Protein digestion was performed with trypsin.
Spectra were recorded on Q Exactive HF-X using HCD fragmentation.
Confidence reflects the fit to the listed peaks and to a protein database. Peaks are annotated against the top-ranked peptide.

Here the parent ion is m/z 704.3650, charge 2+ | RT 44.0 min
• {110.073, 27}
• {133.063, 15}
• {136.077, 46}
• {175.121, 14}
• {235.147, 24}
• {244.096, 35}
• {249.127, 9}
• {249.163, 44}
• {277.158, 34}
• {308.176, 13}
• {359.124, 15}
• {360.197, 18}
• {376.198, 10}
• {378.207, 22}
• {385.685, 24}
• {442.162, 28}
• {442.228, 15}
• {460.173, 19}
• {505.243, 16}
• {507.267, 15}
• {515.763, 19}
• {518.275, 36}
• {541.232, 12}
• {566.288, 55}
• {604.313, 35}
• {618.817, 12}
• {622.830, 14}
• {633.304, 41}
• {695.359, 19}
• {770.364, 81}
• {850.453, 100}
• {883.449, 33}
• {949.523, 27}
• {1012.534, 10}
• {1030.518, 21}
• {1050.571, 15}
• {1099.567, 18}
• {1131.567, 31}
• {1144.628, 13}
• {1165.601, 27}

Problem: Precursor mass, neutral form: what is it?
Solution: Result 1406.715 Da; calc: (m/z − 1.00728) × 2.

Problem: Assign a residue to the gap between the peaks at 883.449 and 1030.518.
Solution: The distance between the peaks is 147.069, which fits the residue mass of phenylalanine (F), 147.068.

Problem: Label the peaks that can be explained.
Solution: y1 +R 175.121 | y5 518.275 | y6 +D 633.304 | y7 +H 770.364 | y7++ 385.685 | y8 +L 883.449 | y8++ 442.228 | y9 +F 1030.518 | y9++ 515.763 | y10 +T 1131.567 | y10++ 566.288 | y11++ +L 622.830 | b2 +YL 277.158 | b3 +T 378.207 | b3-H2O 360.197 | b4-H2O 507.267 | a2 249.163 | precursor-H2O++ 695.359 | int. TF 249.127 | immonium H 110.073 | immonium Y 136.077

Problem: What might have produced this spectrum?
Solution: YLTFLHDAGTNR
Match confidence: high
Another precursor seems to contribute: DQDTVFVVENSR/2 at m/z 704.85, with b2 244.096 | b3 359.124 | y3 376.198 | b4 460.173 | y4 505.243 | y5 604.313 | y7 850.453 | y8 949.523 | y9 1050.571 | y10 1165.601